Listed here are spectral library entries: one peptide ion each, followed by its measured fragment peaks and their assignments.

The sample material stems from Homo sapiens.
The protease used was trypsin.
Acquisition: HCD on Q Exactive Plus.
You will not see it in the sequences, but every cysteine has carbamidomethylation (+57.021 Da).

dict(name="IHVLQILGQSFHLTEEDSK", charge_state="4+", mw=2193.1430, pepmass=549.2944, peak_list=[(120.081, 999, "imm F"), (591.360, 759, "b5+"), (234.144, 689, "y2+"), (350.218, 682, "b3+"), (129.102, 677, "y1-H2O+"), (251.150, 613, "b2+"), (110.071, 599, "imm H"), (704.446, 574, "b6+"), (689.315, 551, "y12++"), (147.113, 389, "y1+"), (136.076, 348), (463.302, 342, "b4+"), (821.387, 294, "y7+"), (101.071, 290, "imm Q"), (130.086, 285, "y1-NH3+"), (708.302, 283, "y6+"), (486.271, 254), (958.448, 238, "y8+"), (371.173, 210), (173.129, 192), (745.857, 187, "y13++"), (480.331, 184), (186.088, 184, "int GQ"), (143.118, 179, "int LG-CO"), (244.165, 178), (175.118, 177), (540.306, 170), (132.102, 166), (959.434, 154), (614.363, 153), (183.149, 152), (284.140, 150), (1192.553, 147, "y10+"), (596.774, 142, "y10++"), (484.261, 137), (479.726, 130, "y8++"), (727.445, 126), (199.180, 125), (169.060, 121), (670.326, 117), (282.185, 117), (652.300, 115, "y11-NH3++"), (478.278, 115, "int HVLQ"), (102.055, 113, "imm E"), (237.134, 113, "int HV"), (372.169, 113, "int SFH"), (130.065, 112), (133.043, 110), (469.296, 104), (201.123, 101), (216.134, 100, "y2-H2O+"), (785.418, 99), (607.258, 98, "y5+"), (349.170, 98, "y3+"), (159.091, 98), (211.144, 95), (197.128, 94, "int LT-H2O"), (296.185, 92, "b5++"), (378.213, 92), (354.152, 91), (285.134, 90, "int FH"), (687.416, 89, "b6-NH3+"), (478.212, 88, "y4+"), (255.108, 88, "int GQS-H2O"), (185.164, 88), (203.139, 85), (166.061, 85), (574.332, 84, "b5-NH3+"), (483.764, 83), (241.062, 82), (234.123, 79), (1144.482, 75), (676.453, 75, "a6+"), (563.365, 75, "a5+"), (341.218, 74, "int VLQ"), (273.117, 74, "int GQS"), (233.130, 74), (215.139, 73, "int LT"), (171.112, 73, "int LG"), (460.763, 73), (911.467, 72), (668.295, 71), (460.199, 71, "y4-H2O+"), (434.245, 70), (840.531, 70), (513.280, 68), (261.159, 68), (725.306, 67), (171.149, 67), (213.069, 66), (223.157, 66, "a2+"), (1258.558, 66), (258.091, 65), (157.133, 62), (531.286, 62), (283.145, 62), (750.401, 62), (258.122, 61), (512.781, 61), (240.134, 61)])
Conf.: almost certain, 99%

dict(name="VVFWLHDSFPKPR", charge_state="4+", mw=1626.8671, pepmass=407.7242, peak_list=[(120.081, 999, "imm F"), (492.256, 544, "y8++"), (497.319, 525, "y4+"), (171.149, 493, "a2+"), (846.446, 442, "y7+"), (175.086, 355), (110.071, 343, "imm H"), (731.418, 326, "y6+"), (490.277, 313), (272.172, 309, "y2+"), (159.091, 258, "imm W"), (251.150, 222, "int LH"), (174.992, 211), (306.160, 209, "int FW-CO"), (548.798, 207, "y9++"), (253.093, 195, "int HD"), (219.149, 181, "int VF-CO"), (175.119, 151, "y1+"), (334.154, 150, "int FW"), (183.149, 148), (211.144, 139), (983.504, 133, "y8+"), (252.997, 130), (249.163, 117, "y4++"), (129.102, 113), (176.989, 107), (199.144, 100, "b2+"), (255.147, 98, "y2-NH3+"), (641.836, 89, "y10++"), (644.385, 86, "y5+"), (166.061, 83), (223.155, 82, "int LH-CO"), (226.155, 79, "int PK"), (251.000, 76), (187.087, 72), (130.065, 70), (234.123, 70), (603.362, 69), (483.250, 67, "y8-H2O++"), (400.266, 66, "y3+"), (132.081, 65), (700.421, 57), (366.172, 56), (437.228, 55, "int WLH"), (207.112, 54), (633.325, 51, "y10-NH3++"), (245.641, 47), (531.278, 42), (247.144, 41, "int VF"), (715.371, 41, "y11++"), (328.506, 41, "y8+++"), (423.725, 40, "y7++"), (147.113, 39), (422.550, 37), (294.954, 36), (453.211, 34, "int LHDS"), (340.126, 34, "int HDS"), (786.348, 33), (350.709, 30), (147.092, 30), (487.198, 29), (329.879, 29), (136.076, 28), (103.054, 27), (178.134, 27), (200.143, 27), (829.422, 27, "y7-NH3+"), (1096.579, 27, "y9+"), (309.180, 25), (600.274, 25), (170.060, 25), (181.108, 24), (701.416, 24), (985.501, 24), (390.182, 24), (158.092, 23, "y1-NH3+"), (699.325, 23), (769.336, 22), (622.264, 22), (246.938, 21), (130.086, 21), (233.165, 21), (112.087, 21, "imm R-NH3"), (480.293, 21, "y4-NH3+"), (582.266, 21), (469.182, 21), (828.427, 20, "y7-H2O+"), (348.079, 19), (244.165, 19), (639.287, 19), (199.180, 19), (235.039, 18), (227.155, 18), (713.406, 17, "y6-H2O+"), (768.343, 17), (459.197, 17), (473.249, 17), (552.255, 17, "int WLHD"), (714.393, 17, "y6-NH3+"), (497.262, 16)])
Conf.: almost certain, 99%

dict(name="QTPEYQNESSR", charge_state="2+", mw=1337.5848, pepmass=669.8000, peak_list=[(1109.485, 999, "y9+"), (883.390, 544, "y7+"), (227.102, 366, "int PE"), (184.108, 344), (185.092, 309), (555.246, 308, "y9++"), (212.103, 254, "b2-H2O+"), (592.268, 253, "y5+"), (140.071, 243), (720.327, 242, "y6+"), (199.108, 234, "int TP"), (1012.432, 196, "y8+"), (202.118, 171, "a2+"), (230.113, 140, "b2+"), (783.363, 120), (129.102, 118), (349.183, 115, "y3+"), (660.796, 112, "prec-H2O++"), (213.087, 106, "b2-NH3+"), (443.261, 105), (292.128, 84, "int YQ"), (175.119, 83, "y1+"), (136.076, 80, "imm Y"), (703.300, 79, "y6-NH3+"), (1123.500, 78), (651.790, 78), (478.227, 77, "y4+"), (218.150, 76), (911.421, 73), (546.240, 72, "y9-H2O++"), (641.366, 67), (390.165, 67, "int PEY"), (147.113, 59), (995.417, 49), (518.226, 49, "int PEYQ"), (1092.460, 48, "y9-NH3+"), (157.097, 46), (123.278, 46), (702.315, 46, "y6-H2O+"), (430.231, 44), (167.081, 43), (262.151, 42, "y2+"), (310.141, 41, "b3-NH3+"), (994.427, 41, "y8-H2O+"), (101.071, 40, "a1+"), (611.314, 40), (130.086, 40), (439.182, 38, "b4-NH3+"), (866.368, 34, "y7-NH3+"), (264.134, 34, "int YQ-CO"), (181.097, 31, "int TP-H2O"), (1091.470, 30, "y9-H2O+"), (102.055, 29, "imm E"), (575.246, 28, "y5-NH3+"), (541.771, 28), (129.066, 26), (661.817, 26), (421.171, 26, "int EYQ"), (848.352, 25), (297.155, 24), (549.471, 24), (168.077, 24), (541.259, 23), (171.113, 22, "int TP-CO"), (110.072, 22), (168.065, 21), (203.103, 20), (537.730, 20), (362.171, 20), (123.390, 19), (123.268, 19), (226.119, 19), (574.259, 19, "y5-H2O+"), (438.199, 19, "b4-H2O+"), (139.087, 18), (865.377, 18, "y7-H2O+"), (460.216, 18, "y4-H2O+"), (549.807, 18), (1194.528, 18), (284.124, 18), (244.094, 17, "int NE"), (157.109, 17, "y1-H2O+"), (543.474, 17), (407.193, 17), (761.311, 17, "int PEYQNE"), (158.092, 17, "y1-NH3+"), (209.093, 16, "int PE-H2O"), (112.087, 16, "imm R-NH3"), (537.234, 16), (540.279, 16), (258.145, 16), (349.018, 15), (549.243, 15), (548.114, 14), (332.158, 14, "y3-NH3+"), (442.200, 14, "y7++"), (112.076, 14), (265.119, 14), (638.783, 14), (155.081, 13)])
Conf.: almost certain, 99%